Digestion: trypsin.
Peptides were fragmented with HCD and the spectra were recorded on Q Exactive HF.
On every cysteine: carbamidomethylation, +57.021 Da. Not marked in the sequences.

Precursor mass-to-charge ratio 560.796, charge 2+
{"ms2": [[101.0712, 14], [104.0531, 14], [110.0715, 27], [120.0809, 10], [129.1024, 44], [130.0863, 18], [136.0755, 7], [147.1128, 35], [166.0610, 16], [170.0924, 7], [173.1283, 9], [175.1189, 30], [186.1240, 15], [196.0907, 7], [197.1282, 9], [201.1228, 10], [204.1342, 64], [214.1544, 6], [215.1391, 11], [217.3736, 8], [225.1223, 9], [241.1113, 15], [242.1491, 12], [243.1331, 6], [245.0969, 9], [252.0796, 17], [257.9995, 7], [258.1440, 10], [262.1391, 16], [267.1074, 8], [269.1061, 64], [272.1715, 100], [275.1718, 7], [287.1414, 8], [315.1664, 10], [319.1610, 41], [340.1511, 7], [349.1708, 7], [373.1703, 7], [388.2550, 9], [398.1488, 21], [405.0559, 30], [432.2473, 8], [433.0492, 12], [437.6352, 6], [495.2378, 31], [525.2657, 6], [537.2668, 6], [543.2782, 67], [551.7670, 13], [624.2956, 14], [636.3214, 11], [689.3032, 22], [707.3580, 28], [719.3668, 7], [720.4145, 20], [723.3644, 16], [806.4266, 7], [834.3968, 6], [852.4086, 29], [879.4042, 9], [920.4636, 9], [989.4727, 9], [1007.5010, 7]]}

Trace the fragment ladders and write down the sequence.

Precursor neutral mass is 1119.577 Da (m/z 560.796, charge state 2+).

The y series goes from the C-terminus, and its starting value is water plus a proton (19.018):
y1 147.1128: +128.0950 = K
y2 262.1391: +115.0263 = tentatively D
y3 349.1708: +87.0317 = S
y 636.3214: +287.1506 = a gap that fits M + R (order open)
y 707.3580: +71.0366 = A
y 806.4266: +99.0686 = V
y 920.4636: +114.0370 = N
y 1007.5010: +87.0374 = S
The whole peptide (MH+) lies 113.08 above the last y ion, matching L/I

For the b series, read from the N-terminus and start from a proton (1.007):
b2 201.1228: +200.1155 = a gap that fits L/I + S, or T + V (order open)
b3 315.1664: +114.0436 = N

The steps fix LSNVA[287.1506 Da]S[115.0263 Da]K, where a mass stands for residues that they leave open. I and L are not distinguished.

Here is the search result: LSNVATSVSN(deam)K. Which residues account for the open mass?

287.1506 = TSV (calculated 287.148)
115.0263 = N(deam) (calculated 115.027)
The peptide's calculated mass is 1119.577 Da.

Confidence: 99%
Peak identities: {"147.1128": "y(1)+ +K", "262.1391": "y(2)+ +N(deam)", "349.1708": "y(3)+ +S", "636.3214": "y(6)+ +TSV", "707.3580": "y(7)+ +A", "806.4266": "y(8)+ +V", "920.4636": "y(9)+ +N", "1007.5010": "y(10)+ +S", "201.1228": "b(2)+ +LS", "315.1664": "b(3)+ +N", "129.1024": "y(1)-H2O+", "130.0863": "y(1)-NH3+", "173.1283": "a(2)+"}